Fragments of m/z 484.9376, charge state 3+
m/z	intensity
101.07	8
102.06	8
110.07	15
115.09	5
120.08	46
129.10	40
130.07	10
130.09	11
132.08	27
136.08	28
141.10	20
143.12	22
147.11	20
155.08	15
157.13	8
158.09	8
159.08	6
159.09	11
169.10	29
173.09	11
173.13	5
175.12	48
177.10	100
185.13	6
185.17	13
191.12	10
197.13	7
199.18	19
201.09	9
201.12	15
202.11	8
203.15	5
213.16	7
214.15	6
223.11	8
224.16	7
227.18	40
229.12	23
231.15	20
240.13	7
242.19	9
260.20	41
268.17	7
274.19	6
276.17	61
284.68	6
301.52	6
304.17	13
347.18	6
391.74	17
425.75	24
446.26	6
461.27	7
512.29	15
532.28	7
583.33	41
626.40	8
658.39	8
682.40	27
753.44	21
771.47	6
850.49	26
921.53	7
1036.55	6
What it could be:
  [Carbamidomethyl]-FVLDAPAVATHVR | likely
Peak labels:
101.07	8	?
102.06	8	?
110.07	15	Imm-H
115.09	5	?
120.08	46	Imm-F
129.10	40	?
130.07	10	?
130.09	11	?
132.08	27	?
136.08	28	?
141.10	20	internal AP-CO
143.12	22	?
147.11	20	?
155.08	15	internal AT-H2O
157.13	8	?
158.09	8	y1-NH3+
159.08	6	?
159.09	11	?
169.10	29	internal AP
173.09	11	internal AT
173.13	5	?
175.12	48	y1+
177.10	100	a1+
185.13	6	?
185.17	13	internal VL-CO
191.12	10	?
197.13	7	?
199.18	19	?
201.09	9	?
201.12	15	internal LD-CO
202.11	8	?
203.15	5	?
213.16	7	internal VL
214.15	6	?
223.11	8	?
224.16	7	?
227.18	40	?
229.12	23	internal LD
231.15	20	?
240.13	7	internal APA
242.19	9	?
260.20	41	?
268.17	7	internal PAV
274.19	6	y2+
276.17	61	a2+
284.68	6	?
301.52	6	?
304.17	13	b2+
347.18	6	?
391.74	17	?
425.75	24	y8++
446.26	6	?
461.27	7	y9++
512.29	15	y4+
532.28	7	b4+
583.33	41	y5+
626.40	8	?
658.39	8	?
682.40	27	y6+
753.44	21	?
771.47	6	?
850.49	26	y8+
921.53	7	y9+
1036.55	6	y10+

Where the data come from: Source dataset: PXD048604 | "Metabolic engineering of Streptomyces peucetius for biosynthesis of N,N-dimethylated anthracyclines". The sample was sourced from Streptomyces peucetius subsp. caesius. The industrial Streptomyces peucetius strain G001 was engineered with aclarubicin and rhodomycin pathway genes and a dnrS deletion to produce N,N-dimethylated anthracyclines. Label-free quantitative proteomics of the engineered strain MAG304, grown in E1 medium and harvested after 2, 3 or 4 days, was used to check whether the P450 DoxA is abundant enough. Proteins were subjected to digestion with trypsin. The fragmentation method was HCD, and the measurements were made on Q Exactive HF.